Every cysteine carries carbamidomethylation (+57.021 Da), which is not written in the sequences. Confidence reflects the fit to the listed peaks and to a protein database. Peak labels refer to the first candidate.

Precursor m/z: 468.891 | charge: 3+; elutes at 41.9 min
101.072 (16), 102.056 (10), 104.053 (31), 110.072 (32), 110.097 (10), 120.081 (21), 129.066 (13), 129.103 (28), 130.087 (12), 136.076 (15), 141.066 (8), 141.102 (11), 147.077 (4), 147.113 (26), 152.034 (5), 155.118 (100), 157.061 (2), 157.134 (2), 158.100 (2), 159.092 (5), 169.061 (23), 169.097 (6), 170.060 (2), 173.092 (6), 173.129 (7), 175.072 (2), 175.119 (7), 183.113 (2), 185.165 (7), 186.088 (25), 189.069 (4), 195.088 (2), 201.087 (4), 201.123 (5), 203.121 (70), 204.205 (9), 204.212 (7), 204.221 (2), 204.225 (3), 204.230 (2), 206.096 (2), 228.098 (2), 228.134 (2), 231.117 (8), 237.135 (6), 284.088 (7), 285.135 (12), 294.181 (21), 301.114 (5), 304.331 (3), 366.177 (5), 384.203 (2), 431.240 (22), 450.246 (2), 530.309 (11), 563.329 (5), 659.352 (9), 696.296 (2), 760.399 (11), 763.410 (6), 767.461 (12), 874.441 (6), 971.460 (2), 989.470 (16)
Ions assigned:
a2: 203.121
imm(H): 110.072
imm(M): 104.053
y1-H2O: 129.103
y1: 147.113
internal GQ: 186.088
y3: 431.240
y2: 294.181
imm(F): 120.081
imm(Q): 101.072
y8: 989.470
y1-NH3: 130.087
internal HF: 285.135
y4: 530.309
y6: 760.399
imm(E): 102.056
y5: 659.352
b2: 231.117
internal VH: 237.135
y7: 874.441
internal GQD: 301.114
internal EVH: 366.177
internal MG: 189.069
internal VHF: 384.203
y8-H2O: 971.460
Call: VMGQDNTEVHFK, probability 99%
Chemical formula: C60H93N17O20S
Explained intensity: 56%
Observed mass: 1403.651 Da

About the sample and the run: Digestion protease: trypsin. Acquired on Q Exactive.